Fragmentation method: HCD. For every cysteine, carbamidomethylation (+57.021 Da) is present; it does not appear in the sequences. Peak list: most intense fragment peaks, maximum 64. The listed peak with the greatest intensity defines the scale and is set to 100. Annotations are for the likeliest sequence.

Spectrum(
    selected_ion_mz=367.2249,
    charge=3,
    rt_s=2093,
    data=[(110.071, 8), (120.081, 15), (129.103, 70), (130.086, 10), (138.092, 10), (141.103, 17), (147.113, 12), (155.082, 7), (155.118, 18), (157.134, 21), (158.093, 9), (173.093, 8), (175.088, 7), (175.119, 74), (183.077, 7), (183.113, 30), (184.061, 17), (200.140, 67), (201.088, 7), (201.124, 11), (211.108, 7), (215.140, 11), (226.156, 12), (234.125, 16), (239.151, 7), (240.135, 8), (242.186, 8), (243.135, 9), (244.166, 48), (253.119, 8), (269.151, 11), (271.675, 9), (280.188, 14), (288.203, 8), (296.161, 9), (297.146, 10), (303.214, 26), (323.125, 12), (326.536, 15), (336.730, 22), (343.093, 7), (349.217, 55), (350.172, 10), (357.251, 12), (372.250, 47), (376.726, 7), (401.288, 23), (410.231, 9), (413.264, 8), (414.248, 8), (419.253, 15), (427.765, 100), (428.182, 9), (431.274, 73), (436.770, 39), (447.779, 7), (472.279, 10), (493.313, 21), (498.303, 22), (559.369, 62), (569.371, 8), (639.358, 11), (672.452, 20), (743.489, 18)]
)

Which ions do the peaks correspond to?
- y1 +R, 175.119
- y2 +K, 303.214
- y3 +Q, 431.274
- y4 +K, 559.369
- y4++, 280.188
- y5 +L, 672.452
- y5++, 336.730
- y6 +A, 743.489
- y6++, 372.250
- y7++ +E, 436.770
- y8++ +L, 493.313
- y1-NH3, 158.093
- y3-H2O, 413.264
- y3-NH3, 414.248
- y4-NH3++, 271.675
- y7-H2O++, 427.765
- b2-NH3, 211.108
- a2, 200.140
- int EA-CO, 173.093
- int EA-H2O, 183.077
- int EA, 201.088
- int LE-CO, 215.140
- int LK, 242.186
- int LE, 243.135

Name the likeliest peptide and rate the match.
NLEALKQKR
ID confidence: very high, 99%

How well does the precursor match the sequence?
The deviation from the calculated m/z of 367.2243 is +1.8 ppm.

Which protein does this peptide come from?
DENN domain-containing protein 10 (DENND10, Q8TCE6), residues 328 to 336 (shared; other genes: 1).

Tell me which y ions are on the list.
y1, y2, y3, y4, y5, y6, y7 and y8.

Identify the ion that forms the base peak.
Assignment for m/z 427.765: y7-H2O++, i.e. the last 7 residues (EALKQKR), charge 2+ after loss of water.